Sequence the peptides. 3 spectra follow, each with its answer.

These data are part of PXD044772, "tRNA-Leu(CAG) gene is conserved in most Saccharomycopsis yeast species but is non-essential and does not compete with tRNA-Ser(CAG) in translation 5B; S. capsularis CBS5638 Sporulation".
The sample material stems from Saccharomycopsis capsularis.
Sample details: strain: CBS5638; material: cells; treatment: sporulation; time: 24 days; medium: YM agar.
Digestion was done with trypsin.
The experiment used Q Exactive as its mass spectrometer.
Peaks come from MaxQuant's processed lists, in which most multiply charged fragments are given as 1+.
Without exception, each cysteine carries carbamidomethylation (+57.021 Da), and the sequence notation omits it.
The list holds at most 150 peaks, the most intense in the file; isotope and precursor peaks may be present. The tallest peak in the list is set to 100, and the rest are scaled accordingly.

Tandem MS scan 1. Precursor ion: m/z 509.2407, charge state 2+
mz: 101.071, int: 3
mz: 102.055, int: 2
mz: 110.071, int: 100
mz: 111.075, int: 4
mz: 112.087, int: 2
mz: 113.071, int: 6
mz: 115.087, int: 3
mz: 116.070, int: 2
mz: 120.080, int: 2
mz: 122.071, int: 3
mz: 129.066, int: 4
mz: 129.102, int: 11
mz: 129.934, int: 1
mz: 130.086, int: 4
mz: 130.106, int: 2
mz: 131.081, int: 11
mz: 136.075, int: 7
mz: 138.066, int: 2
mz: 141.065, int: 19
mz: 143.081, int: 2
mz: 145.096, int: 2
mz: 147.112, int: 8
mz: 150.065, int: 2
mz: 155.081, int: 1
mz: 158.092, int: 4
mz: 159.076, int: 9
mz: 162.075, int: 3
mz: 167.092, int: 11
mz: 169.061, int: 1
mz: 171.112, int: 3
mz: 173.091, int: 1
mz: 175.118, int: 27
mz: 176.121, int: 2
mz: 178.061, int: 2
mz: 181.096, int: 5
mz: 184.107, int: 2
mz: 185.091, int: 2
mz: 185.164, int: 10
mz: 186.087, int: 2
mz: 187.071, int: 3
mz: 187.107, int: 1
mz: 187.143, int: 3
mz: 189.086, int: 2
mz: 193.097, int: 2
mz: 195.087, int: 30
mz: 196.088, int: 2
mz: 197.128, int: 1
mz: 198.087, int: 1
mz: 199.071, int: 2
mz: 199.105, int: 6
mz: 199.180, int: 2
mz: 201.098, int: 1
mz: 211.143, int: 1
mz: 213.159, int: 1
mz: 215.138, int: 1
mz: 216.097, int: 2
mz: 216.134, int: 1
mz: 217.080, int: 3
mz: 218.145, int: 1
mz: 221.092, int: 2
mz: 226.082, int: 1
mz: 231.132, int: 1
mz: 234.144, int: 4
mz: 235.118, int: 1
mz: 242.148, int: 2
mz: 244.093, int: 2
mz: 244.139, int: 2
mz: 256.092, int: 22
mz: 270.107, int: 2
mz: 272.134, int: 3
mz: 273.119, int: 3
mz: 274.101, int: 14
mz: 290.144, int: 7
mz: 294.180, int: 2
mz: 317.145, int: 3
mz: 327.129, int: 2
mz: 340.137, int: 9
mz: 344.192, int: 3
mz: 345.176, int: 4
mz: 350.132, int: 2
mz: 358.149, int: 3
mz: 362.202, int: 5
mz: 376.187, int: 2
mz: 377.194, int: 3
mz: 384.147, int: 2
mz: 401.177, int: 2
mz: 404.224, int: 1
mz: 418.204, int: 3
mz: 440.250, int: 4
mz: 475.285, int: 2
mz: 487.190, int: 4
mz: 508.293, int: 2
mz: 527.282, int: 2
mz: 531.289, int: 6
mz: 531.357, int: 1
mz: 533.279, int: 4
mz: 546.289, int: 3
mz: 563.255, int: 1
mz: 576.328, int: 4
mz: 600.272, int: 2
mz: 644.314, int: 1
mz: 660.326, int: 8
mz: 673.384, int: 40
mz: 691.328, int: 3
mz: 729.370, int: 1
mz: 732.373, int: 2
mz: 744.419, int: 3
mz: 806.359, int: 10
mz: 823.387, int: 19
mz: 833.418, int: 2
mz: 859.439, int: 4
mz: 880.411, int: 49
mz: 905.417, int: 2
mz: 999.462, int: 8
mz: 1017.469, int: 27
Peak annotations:
101.071 Q immonium
102.055 E immonium
110.071 H immonium
111.075 H immonium+i
112.087 R-NH3 immonium
136.075 Y immonium
158.092 y1-NH3
167.092 a2
175.118 y1
176.121 y1+i
193.097 int. GY-CO
195.087 b2
196.088 b2+i
216.097 int. QD-CO
221.092 int. GY
242.148 int. IQ
244.093 int. QD
272.134 y2-H2O
273.119 y2-NH3
290.144 y2
340.137 b3-H2O
350.132 int. GYE
358.149 b3
401.177 y3-NH3
418.204 y3
487.190 b4
531.289 y4
600.272 b5
660.326 y5
806.359 y6-NH3
823.387 y6
880.411 y7
1017.469 precursor
First choice: HGYEIQDR - 99%
Precursor error: -0.7 ppm | Explained intensity: 53% | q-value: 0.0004 | Protein match: Glucose-6-phosphate 1-dehydrogenase (DASC09_029560, A0AAV5QLX3) | Residues the ladder does not order: none

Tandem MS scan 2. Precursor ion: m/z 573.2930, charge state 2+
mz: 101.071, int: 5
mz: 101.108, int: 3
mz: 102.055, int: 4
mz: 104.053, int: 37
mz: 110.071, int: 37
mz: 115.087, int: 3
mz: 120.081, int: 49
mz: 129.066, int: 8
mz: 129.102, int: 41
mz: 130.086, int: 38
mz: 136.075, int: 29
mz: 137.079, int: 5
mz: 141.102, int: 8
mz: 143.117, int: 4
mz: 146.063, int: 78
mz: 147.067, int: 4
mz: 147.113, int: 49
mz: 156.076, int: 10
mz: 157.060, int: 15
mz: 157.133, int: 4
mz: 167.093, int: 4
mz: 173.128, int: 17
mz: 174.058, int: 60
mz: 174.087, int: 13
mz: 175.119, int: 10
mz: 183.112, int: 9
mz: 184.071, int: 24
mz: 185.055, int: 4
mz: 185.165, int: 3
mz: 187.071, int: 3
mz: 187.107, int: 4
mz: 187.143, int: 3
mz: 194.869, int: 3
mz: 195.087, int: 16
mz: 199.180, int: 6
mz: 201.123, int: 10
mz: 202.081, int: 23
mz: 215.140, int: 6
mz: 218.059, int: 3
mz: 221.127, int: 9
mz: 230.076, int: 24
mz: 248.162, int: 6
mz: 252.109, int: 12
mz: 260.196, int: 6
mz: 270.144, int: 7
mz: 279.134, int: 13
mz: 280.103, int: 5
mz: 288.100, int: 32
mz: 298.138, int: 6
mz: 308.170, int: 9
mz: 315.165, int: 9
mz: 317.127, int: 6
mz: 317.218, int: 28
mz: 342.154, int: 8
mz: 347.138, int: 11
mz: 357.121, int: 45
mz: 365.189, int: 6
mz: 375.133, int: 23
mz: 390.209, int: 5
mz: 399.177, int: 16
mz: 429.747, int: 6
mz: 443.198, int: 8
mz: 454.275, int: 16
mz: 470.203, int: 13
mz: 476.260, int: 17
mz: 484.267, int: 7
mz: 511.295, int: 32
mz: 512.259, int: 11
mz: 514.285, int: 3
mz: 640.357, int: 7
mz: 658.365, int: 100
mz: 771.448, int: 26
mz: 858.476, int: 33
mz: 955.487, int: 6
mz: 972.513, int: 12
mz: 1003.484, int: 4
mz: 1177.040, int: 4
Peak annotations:
101.108 K immonium
104.053 M immonium
110.071 H immonium
120.081 F immonium
129.102 y1-H2O
130.086 y1-NH3
146.063 a1
147.067 a1+i
147.113 y1
167.093 int. GH-CO
173.128 int. SL-CO
174.058 b1
174.087 int. NS-CO
183.112 int. SL-H2O
184.071 int. NS-H2O
195.087 int. GH
201.123 int. SL
202.081 int. NS
252.109 int. GHG
260.196 y2
288.100 b2
308.170 int. HGI
315.165 int. NSL
317.218 y3
342.154 int. FGH
347.138 a3
357.121 b3-H2O
375.133 b3
399.177 int. FGHG
429.747 y8^2
454.275 y4
470.203 b4-H2O
511.295 y5
658.365 y6
771.448 y7
858.476 y8
First choice: [+42.0106]-MNSLFGHGIK - 99%
Precursor error: +1.3 ppm | Explained intensity: 75% | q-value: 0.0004 | Protein match: Protein transport protein BOS1 (DASC09_022220, A0AAV5QK10) | Residues the ladder does not order: none

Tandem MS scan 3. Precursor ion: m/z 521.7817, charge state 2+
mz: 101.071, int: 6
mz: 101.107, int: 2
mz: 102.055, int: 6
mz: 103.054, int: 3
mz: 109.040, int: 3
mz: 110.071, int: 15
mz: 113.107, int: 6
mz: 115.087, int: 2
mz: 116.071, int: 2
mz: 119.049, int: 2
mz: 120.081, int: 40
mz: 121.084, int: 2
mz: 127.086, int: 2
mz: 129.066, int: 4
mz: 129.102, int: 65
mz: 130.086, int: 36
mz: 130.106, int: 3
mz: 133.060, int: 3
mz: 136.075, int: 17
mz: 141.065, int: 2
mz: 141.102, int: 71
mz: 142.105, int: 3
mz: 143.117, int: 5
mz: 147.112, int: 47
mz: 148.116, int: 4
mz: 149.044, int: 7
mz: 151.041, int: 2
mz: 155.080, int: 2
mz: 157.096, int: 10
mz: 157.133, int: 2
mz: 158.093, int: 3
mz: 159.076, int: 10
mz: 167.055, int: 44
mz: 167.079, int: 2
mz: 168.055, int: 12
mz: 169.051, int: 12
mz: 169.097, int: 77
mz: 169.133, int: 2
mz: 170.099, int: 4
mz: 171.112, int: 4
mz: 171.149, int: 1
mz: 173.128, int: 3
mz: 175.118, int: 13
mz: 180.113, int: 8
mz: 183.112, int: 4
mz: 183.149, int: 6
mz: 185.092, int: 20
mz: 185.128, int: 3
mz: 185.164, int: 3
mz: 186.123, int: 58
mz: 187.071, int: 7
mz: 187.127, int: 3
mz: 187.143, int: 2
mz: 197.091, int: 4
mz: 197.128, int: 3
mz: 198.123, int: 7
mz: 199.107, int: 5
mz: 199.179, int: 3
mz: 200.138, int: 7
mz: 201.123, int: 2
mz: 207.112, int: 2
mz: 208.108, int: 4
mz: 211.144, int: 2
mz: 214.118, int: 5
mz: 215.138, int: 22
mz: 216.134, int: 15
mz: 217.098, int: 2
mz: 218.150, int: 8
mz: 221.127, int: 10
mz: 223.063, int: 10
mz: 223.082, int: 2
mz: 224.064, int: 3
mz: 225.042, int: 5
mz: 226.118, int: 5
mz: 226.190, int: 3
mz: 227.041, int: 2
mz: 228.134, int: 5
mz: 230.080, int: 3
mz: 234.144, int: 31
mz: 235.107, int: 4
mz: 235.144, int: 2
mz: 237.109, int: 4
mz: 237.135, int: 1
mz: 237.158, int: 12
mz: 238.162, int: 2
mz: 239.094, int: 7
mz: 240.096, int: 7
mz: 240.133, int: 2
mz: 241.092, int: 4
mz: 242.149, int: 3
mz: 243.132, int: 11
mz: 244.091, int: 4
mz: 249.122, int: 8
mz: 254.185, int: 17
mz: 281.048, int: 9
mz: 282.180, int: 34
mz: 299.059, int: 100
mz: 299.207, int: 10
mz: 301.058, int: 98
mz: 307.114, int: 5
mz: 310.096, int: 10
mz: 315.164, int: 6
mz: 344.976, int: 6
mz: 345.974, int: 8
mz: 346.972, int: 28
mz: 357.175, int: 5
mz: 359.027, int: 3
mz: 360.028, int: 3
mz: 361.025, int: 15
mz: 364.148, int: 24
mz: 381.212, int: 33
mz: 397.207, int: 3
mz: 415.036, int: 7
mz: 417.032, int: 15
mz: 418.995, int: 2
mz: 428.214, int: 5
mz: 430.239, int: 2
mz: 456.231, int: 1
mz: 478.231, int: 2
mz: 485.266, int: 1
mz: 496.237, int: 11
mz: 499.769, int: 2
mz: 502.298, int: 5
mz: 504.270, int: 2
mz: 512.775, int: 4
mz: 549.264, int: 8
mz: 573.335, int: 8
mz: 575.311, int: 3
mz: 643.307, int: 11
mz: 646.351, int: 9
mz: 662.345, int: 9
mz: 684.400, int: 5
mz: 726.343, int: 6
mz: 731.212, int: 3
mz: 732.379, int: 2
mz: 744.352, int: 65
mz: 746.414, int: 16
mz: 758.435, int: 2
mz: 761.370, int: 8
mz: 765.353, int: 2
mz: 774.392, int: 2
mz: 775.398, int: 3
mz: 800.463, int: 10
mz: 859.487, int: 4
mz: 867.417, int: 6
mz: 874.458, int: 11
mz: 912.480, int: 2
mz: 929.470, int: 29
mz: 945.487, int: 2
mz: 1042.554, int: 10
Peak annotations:
101.107 K immonium
120.081 F immonium
121.084 F immonium+i
129.102 y1-H2O
130.086 y1-NH3
130.106 y1-H2O+i
143.117 a2
147.112 y1
148.116 y1+i
171.112 b2
216.134 y2-H2O
234.144 y2
282.180 b3-NH3
299.207 b3
364.148 int. TFD
381.212 y3
428.214 y7-NH3^2
478.231 y4-H2O
496.237 y4
512.775 precursor-H2O^2
643.307 y5
662.345 b6
726.343 y6-H2O
744.352 y6
1042.554 precursor
First choice: GLKTFDFSK - 98%
Precursor error: -0.6 ppm | Explained intensity: 29% | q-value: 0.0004 | Protein match: Thioredoxin peroxidase (DASC09_053610, A0AAV5QTK0) | Residues the ladder does not order: G1-L2